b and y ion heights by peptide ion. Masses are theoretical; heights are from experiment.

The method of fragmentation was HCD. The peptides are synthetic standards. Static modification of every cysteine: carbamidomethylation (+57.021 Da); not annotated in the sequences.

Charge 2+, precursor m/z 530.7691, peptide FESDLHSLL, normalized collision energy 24
929.436: 119 "b8", 913.463: 176 "y8", 816.352: 41 "b7"
784.420: 999 "y7", 729.320: 34 "b6", 697.388: 59 "y6"
582.361: 62 "y5", 479.177: 22 "b4", 469.277: 47 "y4"
465.222: 134 "b8++", 457.235: 12 "y8++", 408.680: 65 "b7++"
392.714: 8 "y7++", 365.164: 9 "b6++", 364.150: 49 "b3"
332.218: 12 "y3", 277.118: 627 "b2", 245.186: 18 "y2"
132.102: 97 "y1"

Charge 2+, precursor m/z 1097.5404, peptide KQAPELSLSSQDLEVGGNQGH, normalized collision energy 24
1625.838: 25 "b15", 1527.703: 58 "y15", 1526.770: 46 "b14"
1440.671: 73 "y14", 1397.727: 66 "b13", 1327.587: 199 "y13"
1284.643: 212 "b12", 1240.555: 144 "y12", 1169.616: 135 "b11"
1153.523: 56 "y11", 1041.557: 96 "b10", 1033.493: 358 "y20++"
1025.465: 217 "y10", 1020.006: 220 "b20++", 991.495: 113 "b19++"
969.464: 471 "y19++", 954.525: 207 "b9", 933.945: 297 "y18++"
910.438: 427 "y9", 867.493: 357 "b8", 797.354: 265 "y8"
754.409: 168 "b7", 668.311: 594 "y7", 667.377: 361 "b6"
569.243: 999 "y6", 554.293: 208 "b5", 513.236: 22 "y10++"
512.221: 206 "y5", 455.200: 84 "y4", 341.157: 131 "y3"
328.198: 550 "b3", 257.161: 71 "b2", 213.098: 282 "y2"
156.077: 270 "y1"

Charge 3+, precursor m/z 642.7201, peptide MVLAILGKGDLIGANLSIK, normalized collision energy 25
1111.654: 212 "b11", 1100.631: 35 "y11", 998.570: 115 "b10"
928.583: 23 "y9", 898.056: 76 "y18++", 848.522: 999 "y17++"
815.499: 91 "y8", 791.980: 479 "y16++", 790.466: 20 "b16++"
756.461: 347 "y15++", 733.924: 14 "b15++", 702.414: 645 "y7"
699.919: 301 "y14++", 698.427: 15 "b7", 645.393: 82 "y6"
643.377: 778 "y13++", 641.405: 50 "b6", 614.867: 39 "y12++"
574.356: 39 "y5", 556.331: 48 "b11++", 528.321: 107 "b5"
499.789: 47 "b10++", 460.313: 17 "y4", 415.237: 149 "b4"
408.253: 84 "y8++", 347.229: 26 "y3", 344.200: 165 "b3"
260.197: 21 "y2", 231.116: 402 "b2", 147.113: 32 "y1"

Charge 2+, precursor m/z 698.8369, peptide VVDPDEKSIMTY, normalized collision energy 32
1297.598: 15 "y11", 1215.593: 9 "b11", 1198.530: 166 "y10"
1114.545: 49 "b10", 1083.503: 341 "y9", 986.450: 73 "y8"
983.504: 79 "b9", 871.423: 125 "y7", 870.420: 95 "b8"
783.388: 81 "b7", 742.380: 111 "y6", 655.293: 93 "b6"
614.285: 6 "y5", 599.768: 10 "y10++", 542.255: 207 "y9++"
527.253: 17 "y4", 526.251: 23 "b5", 435.714: 11 "b8++"
414.169: 55 "y3", 411.224: 11 "b4", 392.198: 6 "b7++"
314.171: 518 "b3", 283.129: 999 "y2", 199.144: 922 "b2"
182.081: 726 "y1"

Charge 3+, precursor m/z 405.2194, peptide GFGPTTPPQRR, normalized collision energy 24
505.281: 999 "y9++", 476.770: 198 "y8++", 428.243: 57 "y7++"
377.720: 21 "y6++", 327.196: 26 "y5++", 262.119: 25 "b3"
205.097: 82 "b2", 175.119: 20 "y1"

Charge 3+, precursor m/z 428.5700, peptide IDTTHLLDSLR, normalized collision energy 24
996.500: 2 "b9", 954.537: 8 "y8", 853.489: 38 "y7"
716.430: 107 "y6", 681.357: 24 "b6", 603.346: 154 "y5"
585.809: 999 "y10++", 568.273: 52 "b5", 555.295: 3 "b10++"
528.296: 288 "y9++", 490.262: 79 "y4", 477.772: 81 "y8++"
455.237: 1 "b8++", 427.248: 188 "y7++", 397.724: 1 "b7++"
375.235: 62 "y3", 358.719: 2 "y6++", 341.182: 5 "b6++"
330.166: 2 "b3", 302.177: 1 "y5++", 288.203: 5 "y2"
284.640: 9 "b5++", 245.635: 1 "y4++", 229.118: 71 "b2"
175.119: 17 "y1"

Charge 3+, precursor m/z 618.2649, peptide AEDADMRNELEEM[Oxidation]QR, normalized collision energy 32
1064.468: 22 "y8", 1032.405: 61 "b9", 950.425: 13 "y7"
891.375: 128 "y14++", 826.854: 999 "y13++", 821.382: 84 "y6"
769.340: 239 "y12++", 733.822: 192 "y11++", 708.298: 201 "y5"
676.308: 524 "y10++", 610.788: 40 "y9++", 579.255: 136 "y4"
450.213: 58 "y3", 387.151: 27 "b4", 316.114: 201 "b3"
303.178: 29 "y2", 201.087: 543 "b2", 175.119: 110 "y1"

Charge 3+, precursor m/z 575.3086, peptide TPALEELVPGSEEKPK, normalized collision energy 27
1083.604: 1 "y10", 1007.541: 1 "b10", 970.520: 4 "y9"
871.452: 280 "y8", 853.467: 81 "b8", 811.935: 6 "y15++"
789.406: 1 "b15++", 774.399: 50 "y7", 763.409: 21 "y14++"
754.398: 223 "b7", 727.891: 8 "y13++", 717.378: 19 "y6"
671.348: 10 "y12++", 641.314: 102 "b6", 630.346: 9 "y5"
606.827: 3 "y11++", 542.306: 6 "y10++", 512.271: 19 "b5"
501.303: 13 "y4", 485.764: 20 "y9++", 436.230: 999 "y8++"
387.703: 2 "y7++", 383.229: 15 "b4", 372.261: 10 "y3"
359.193: 8 "y6++", 315.676: 1 "y5++", 270.145: 13 "b3"
251.155: 1 "y4++", 244.166: 21 "y2", 199.108: 13 "b2"
147.113: 2 "y1"

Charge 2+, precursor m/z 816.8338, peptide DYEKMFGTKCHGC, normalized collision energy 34
1397.598: 19 "b11", 1354.570: 76 "y11", 1260.539: 22 "b10"
1225.527: 193 "y10", 1100.508: 23 "b9", 1097.432: 727 "y9"
972.413: 29 "b8", 966.392: 941 "y8", 871.365: 24 "b7"
819.324: 762 "y7", 814.344: 111 "b6", 762.302: 204 "y6"
759.320: 117 "y12++", 727.813: 41 "b12++", 699.302: 91 "b11++"
677.789: 104 "y11++", 667.276: 474 "b5", 661.254: 288 "y5"
613.267: 344 "y10++", 549.220: 72 "y9++", 536.235: 136 "b4"
533.159: 654 "y4", 483.700: 62 "y8++", 408.140: 384 "b3"
373.129: 999 "y3", 279.098: 839 "b2", 236.070: 191 "y2"
179.048: 156 "y1"

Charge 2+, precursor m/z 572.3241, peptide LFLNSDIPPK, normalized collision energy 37
1030.557: 26 "y9", 883.488: 110 "y8", 770.404: 97 "y7"
690.346: 6 "b6", 656.361: 45 "y6", 569.329: 6 "y5"
454.302: 84 "y4", 374.244: 5 "b3", 341.218: 999 "y3"
261.160: 192 "b2", 244.166: 225 "y2", 147.113: 55 "y1"

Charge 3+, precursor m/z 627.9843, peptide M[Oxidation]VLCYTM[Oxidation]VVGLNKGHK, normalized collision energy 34
1199.656: 113 "y11", 951.573: 222 "y9", 868.420: 182 "b15++"
852.505: 529 "y8", 818.421: 219 "y14++", 761.879: 359 "y13++"
753.437: 878 "y7", 696.415: 131 "y6", 681.864: 129 "y12++"
600.332: 252 "y11++", 583.331: 177 "y5", 520.226: 137 "b4"
469.288: 175 "y4", 426.756: 100 "y8++", 377.222: 162 "y7++"
360.195: 362 "b3", 341.193: 231 "y3", 284.172: 94 "y2"
247.111: 388 "b2", 147.113: 999 "y1"

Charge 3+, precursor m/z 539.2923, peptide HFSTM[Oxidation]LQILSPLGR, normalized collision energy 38
996.620: 10 "y9", 974.476: 53 "b8", 883.536: 93 "y8"
861.392: 247 "b7", 755.477: 556 "y7", 733.334: 238 "b6"
642.393: 999 "y6", 620.250: 816 "b5", 529.309: 908 "y5"
487.742: 8 "b8++", 473.214: 187 "b4", 442.277: 566 "y4"
442.272: 566 "y8++", 431.200: 33 "b7++", 372.167: 42 "b3"
367.171: 62 "b6++", 345.224: 103 "y3", 310.628: 146 "b5++"
285.135: 268 "b2", 265.158: 22 "y5++", 232.140: 84 "y2"
221.642: 156 "y4++", 175.119: 207 "y1"

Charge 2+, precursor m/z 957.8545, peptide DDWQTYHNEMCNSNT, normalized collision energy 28
1480.526: 313 "b11", 1320.495: 934 "b10", 1189.454: 999 "b9"
1060.412: 317 "b8", 946.369: 569 "b7", 841.304: 558 "b13++"
646.247: 321 "b5", 595.231: 543 "b9++", 595.214: 543 "y5"
417.140: 398 "b3", 321.140: 343 "y3", 234.108: 600 "y2"